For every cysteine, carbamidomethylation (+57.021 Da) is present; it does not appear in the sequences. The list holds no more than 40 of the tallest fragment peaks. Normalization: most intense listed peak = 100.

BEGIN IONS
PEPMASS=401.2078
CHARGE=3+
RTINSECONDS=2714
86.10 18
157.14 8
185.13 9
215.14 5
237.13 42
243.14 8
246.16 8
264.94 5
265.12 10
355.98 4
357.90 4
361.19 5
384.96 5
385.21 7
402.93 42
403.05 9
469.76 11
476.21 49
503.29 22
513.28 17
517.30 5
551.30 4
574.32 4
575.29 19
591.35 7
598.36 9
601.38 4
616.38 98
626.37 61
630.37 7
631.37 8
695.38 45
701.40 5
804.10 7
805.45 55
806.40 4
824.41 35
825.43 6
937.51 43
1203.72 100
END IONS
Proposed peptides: {"TYIESEFGKK": 0.90}
PTMs: none
Calculated mass: 1200.6027 Da
Error: -0.9 ppm
Explained intensity: 24%
Cleavages seen: 3 of 9
Neutral mass: 1200.602 Da
Residues the ladder does not order: T1-Y2, S5-K10
Assigned peaks:
| m/z | ion |
|---|---|
| 695.38 | y6 |
| 824.41 | y7 |
| 937.51 | y8 |
| 265.12 | b2 |
| 806.40 | y7-H2O |
| 237.13 | a2 |
| 86.10 | Imm-L/I |

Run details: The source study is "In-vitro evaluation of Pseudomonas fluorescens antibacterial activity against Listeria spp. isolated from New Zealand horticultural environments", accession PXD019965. Sample source (organism): Pseudomonas fluorescens. The sample: material: cells; medium: BHI broth; time: 24 h growth; extract: whole-cell lysate, tryptic digest. Protease used: trypsin. What were the spectra measured on? TripleTOF 6600.